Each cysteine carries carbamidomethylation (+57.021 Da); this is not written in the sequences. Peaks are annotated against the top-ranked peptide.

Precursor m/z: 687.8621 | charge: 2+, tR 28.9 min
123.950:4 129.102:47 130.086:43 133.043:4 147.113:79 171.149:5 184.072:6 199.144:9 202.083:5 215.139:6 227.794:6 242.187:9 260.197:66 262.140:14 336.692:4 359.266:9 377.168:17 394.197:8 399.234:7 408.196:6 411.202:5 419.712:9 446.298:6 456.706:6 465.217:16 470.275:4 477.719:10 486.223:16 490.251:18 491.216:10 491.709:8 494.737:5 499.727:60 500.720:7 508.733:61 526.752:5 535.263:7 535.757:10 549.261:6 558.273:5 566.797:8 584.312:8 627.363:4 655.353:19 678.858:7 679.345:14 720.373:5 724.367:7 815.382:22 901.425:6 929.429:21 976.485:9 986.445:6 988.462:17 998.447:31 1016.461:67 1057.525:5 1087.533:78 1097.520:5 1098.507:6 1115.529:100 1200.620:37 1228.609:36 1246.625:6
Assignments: y1 +K 147.113 | y2 +I 260.197 | y3 +V 359.266 | y4 +S 446.298 | y6 +CN 720.373 | y9 +ANA 976.485 | y10^2 +R 566.797 | b3 +IER 399.234 | b4 +A 470.275 | b5 +N 584.312 | b6 +A 655.353 | b7 +C 815.382 | b7^2 408.196 | b8 +N 929.429 | b8^2 465.217 | b9 +S 1016.461 | b9^2 508.733 | b10 +V 1115.529 | b10^2 558.273 | b11 +I 1228.609 | y1-H2O 129.102 | y1-NH3 130.086 | y2-H2O 242.187 | b8-NH3^2 456.706 | b9-H2O 998.447 | b9-H2O^2 499.727 | b10-H2O 1097.520 | b10-NH3 1098.507 | b10-H2O^2 549.261 | a2 215.139 | a9 988.462 | a10 1087.533 | a11 1200.620 | p-H2O^2 678.858 | p-NH3^2 679.345 | internal-NS-H2O 184.072 | internal-NS 202.083 | imm. C(cam) 133.043
Rank 1: IERANACNSVIK
ID confidence: very strong
Other contenders: n/a
Calculated mass: 1373.7085 Da
Precursor mass error: +0.8 ppm
Explained intensity: 82%
Bonds covered: 10 of 11
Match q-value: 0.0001

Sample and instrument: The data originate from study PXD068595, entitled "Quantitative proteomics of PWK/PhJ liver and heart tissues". The sample under study is from Mus musculus. Study of the PWK/PhJ mouse as a model of diet-induced steatohepatitis with cardiac dysfunction. Male and female mice housed at thermoneutral or room temperature were fed chow or Western diet, and liver and heart tissues were profiled by label-free proteomics. Experimental condition: strain: PWK/PhJ; material: heart. Digested with trypsin. Precursors were fragmented using HCD; instrument: Orbitrap Exploris 480.